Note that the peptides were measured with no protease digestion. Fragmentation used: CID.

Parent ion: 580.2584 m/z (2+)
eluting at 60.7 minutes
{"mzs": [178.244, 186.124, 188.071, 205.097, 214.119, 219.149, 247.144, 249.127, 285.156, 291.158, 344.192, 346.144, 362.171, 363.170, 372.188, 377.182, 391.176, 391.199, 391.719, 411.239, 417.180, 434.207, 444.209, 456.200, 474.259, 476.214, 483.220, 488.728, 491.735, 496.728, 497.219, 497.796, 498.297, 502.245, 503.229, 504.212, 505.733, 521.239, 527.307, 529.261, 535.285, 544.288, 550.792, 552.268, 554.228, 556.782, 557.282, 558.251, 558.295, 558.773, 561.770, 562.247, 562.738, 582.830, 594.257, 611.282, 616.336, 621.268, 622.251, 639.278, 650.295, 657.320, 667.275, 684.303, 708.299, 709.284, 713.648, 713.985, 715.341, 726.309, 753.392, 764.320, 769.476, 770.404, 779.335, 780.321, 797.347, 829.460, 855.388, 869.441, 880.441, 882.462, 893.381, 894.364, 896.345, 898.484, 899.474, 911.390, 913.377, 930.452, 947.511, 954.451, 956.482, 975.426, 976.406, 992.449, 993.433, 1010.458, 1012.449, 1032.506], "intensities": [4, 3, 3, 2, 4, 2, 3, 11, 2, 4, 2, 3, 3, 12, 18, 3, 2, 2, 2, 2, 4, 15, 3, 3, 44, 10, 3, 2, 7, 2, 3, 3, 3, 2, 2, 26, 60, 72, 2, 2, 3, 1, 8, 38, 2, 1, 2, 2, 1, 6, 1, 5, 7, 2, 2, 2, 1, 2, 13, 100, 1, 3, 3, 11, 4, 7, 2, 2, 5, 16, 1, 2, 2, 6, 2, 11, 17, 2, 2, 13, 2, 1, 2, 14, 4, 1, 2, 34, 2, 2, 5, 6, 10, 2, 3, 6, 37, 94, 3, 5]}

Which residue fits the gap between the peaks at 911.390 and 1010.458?
Difference 99.068, in line with valine (V) (residue mass 99.068).

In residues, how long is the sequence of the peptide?
Residues: 10.

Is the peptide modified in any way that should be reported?
No, none.

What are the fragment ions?
mz,ion
249.127,y2 +VM
363.170,y3 +N
434.207,y4 +A
521.239,y5 +S
684.303,y6 +Y
913.377,y8 +DN
247.144,b2 +VF
362.171,b3 +D
476.214,b4 +N
639.278,b5 +Y
726.309,b6 +S
797.347,b7 +A
911.390,b8 +N
1010.458,b9 +V
346.144,y3-NH3
417.180,y4-NH3
503.229,y5-H2O
504.212,y5-NH3
667.275,y6-NH3
896.345,y8-NH3
621.268,b5-H2O
622.251,b5-NH3
708.299,b6-H2O
709.284,b6-NH3
779.335,b7-H2O
780.321,b7-NH3
893.381,b8-H2O
894.364,b8-NH3
992.449,b9-H2O
993.433,b9-NH3
219.149,a2
611.282,a5
186.124,NV-CO internal
214.119,NV internal
285.156,ANV internal
372.188,SANV internal

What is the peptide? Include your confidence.
VFDNYSANVM
Probability: 0.99

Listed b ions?
b2, b3, b4, b5, b6, b7, b8 and b9.

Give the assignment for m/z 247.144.
The ion at m/z 247.144 is b2, corresponding to the first 2 residues (VF), charge 1+.